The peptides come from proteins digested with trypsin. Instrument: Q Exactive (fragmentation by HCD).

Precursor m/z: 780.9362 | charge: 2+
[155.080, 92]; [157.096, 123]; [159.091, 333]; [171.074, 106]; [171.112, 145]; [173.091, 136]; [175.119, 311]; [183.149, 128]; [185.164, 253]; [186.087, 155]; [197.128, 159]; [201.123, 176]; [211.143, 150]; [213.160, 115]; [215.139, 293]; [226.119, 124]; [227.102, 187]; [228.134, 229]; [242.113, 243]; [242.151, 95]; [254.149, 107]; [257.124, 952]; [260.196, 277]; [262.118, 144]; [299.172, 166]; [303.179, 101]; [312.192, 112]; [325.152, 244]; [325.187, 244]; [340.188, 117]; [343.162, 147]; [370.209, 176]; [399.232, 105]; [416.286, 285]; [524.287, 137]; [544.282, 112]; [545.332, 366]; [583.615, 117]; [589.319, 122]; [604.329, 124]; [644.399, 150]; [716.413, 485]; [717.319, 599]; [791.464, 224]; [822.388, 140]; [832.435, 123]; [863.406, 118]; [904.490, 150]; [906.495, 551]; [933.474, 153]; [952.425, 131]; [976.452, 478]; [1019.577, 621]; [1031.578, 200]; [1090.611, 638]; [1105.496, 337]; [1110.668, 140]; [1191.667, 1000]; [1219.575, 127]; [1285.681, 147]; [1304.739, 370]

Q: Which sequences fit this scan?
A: AGQLTALDFVEGVIK (confidence 0.99)

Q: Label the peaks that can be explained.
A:
260.196	y2
416.286	y4
545.332	y5
644.399	y6
791.464	y7
906.495	y8
1019.577	y9
1090.611	y10
1191.667	y11
1304.739	y12
257.124	b3
370.209	b4
524.287	b6-H2O
299.172	internal GQL

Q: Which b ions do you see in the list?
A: b3 and b4.